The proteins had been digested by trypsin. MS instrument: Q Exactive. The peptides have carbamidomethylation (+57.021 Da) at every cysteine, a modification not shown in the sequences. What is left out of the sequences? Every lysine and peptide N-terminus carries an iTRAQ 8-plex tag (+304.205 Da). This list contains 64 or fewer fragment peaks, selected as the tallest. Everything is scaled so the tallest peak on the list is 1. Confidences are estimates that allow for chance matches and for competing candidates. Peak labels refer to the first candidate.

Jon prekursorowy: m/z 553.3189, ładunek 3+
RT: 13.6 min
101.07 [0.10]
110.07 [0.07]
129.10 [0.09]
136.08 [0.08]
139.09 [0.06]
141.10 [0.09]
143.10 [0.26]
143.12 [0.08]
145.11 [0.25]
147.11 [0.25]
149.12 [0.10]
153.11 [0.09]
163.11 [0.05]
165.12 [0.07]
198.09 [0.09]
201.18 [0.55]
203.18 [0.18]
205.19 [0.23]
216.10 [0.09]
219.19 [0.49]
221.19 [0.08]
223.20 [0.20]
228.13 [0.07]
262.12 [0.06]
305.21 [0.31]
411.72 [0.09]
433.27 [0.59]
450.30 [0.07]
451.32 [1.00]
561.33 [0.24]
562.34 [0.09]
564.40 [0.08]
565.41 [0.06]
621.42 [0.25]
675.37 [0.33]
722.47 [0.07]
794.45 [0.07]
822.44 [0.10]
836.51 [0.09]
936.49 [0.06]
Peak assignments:
y1 +K: 451.32
y2 +I: 564.40
y3 +G: 621.42
y4 +T: 722.47
y5 +N: 836.51
b1 +Q: 433.27
b2 +Q: 561.33
b3 +N: 675.37
b4 +F: 822.44
imm. Q: 101.07
intact tag: 305.21
Possible sequences:
1. QQNFNTGIK 0.99
Modified residues: only the fixed ones; Molecular formula: C59[13C]14H120N20[15N]2O21; Precursor mass error: -3.6 ppm; Cleavages seen: 8 of 8; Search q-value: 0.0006; Measured neutral mass: 1656.935 Da; Stretches of unproven order: none